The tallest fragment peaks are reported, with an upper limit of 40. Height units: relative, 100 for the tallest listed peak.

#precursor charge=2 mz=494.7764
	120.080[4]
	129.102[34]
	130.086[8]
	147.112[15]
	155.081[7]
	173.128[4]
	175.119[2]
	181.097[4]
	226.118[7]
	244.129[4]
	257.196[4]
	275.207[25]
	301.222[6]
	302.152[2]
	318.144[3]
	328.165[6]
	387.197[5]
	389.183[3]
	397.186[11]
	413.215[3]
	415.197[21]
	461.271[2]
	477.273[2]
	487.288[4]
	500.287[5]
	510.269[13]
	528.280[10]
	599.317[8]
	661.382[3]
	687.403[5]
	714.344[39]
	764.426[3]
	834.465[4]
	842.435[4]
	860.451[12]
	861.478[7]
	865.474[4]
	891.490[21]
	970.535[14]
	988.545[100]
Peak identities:
147.112 y1 +K
275.207 y2 +K
461.271 y4 +AD
415.197 b3 +LWD
528.280 b4 +I
599.317 b5 +A
714.344 b6 +D
842.435 b7 +K
129.102 y1-H2O
130.086 y1-NH3
257.196 y2-H2O
397.186 b3-H2O
510.269 b4-H2O
500.287 a4
988.545 parent
Call: LWDIADKK
Confidence: about even
Other candidates: IWDLADKK - about even
Neutral mass: 987.538 Da

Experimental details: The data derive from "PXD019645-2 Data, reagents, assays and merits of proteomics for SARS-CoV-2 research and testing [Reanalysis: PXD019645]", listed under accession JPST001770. Cleaved with trypsin. Instrument of acquisition: Orbitrap Fusion Lumos.